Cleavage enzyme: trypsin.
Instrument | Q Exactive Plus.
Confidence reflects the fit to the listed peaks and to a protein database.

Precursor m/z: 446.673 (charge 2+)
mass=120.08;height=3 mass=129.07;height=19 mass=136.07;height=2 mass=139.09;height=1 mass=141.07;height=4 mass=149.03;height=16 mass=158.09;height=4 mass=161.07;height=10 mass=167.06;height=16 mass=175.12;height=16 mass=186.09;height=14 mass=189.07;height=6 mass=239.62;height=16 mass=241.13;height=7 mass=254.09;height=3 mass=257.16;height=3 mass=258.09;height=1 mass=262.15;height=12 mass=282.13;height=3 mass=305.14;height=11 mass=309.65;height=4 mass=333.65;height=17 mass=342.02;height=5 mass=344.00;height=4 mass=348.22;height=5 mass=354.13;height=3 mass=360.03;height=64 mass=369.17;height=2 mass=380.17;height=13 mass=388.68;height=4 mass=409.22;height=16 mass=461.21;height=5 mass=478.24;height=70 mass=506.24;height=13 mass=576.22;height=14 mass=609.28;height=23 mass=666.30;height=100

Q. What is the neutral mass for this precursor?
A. 891.331 Da, found by subtracting 1.00728 from the m/z and multiplying the difference by 2.

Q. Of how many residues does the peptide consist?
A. It has 8 residues.

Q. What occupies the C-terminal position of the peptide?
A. Arginine (R).

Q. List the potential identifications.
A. GAGMS[Phospho]FSR
Match confidence: high, 99%
Close rivals: -

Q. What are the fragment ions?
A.
m/z 175.12: y1
m/z 262.15: y2
m/z 409.22: y3
m/z 576.22: y4
m/z 354.13: y5++
m/z 129.07: b2
m/z 186.09: b3
m/z 478.24: y4-H3PO4
m/z 239.62: y4-H3PO4++
m/z 609.28: y5-H3PO4
m/z 305.14: y5-H3PO4++
m/z 666.30: y6-H3PO4
m/z 333.65: y6-H3PO4++
m/z 369.17: y7-H3PO4++
m/z 158.09: a3
m/z 161.07: internal GM-CO
m/z 189.07: internal GM
m/z 120.08: immonium F

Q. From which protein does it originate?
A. E3 ubiquitin-protein ligase RNF123 (RNF123, Q5XPI4), residues 5 to 12.

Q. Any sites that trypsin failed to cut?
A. None present.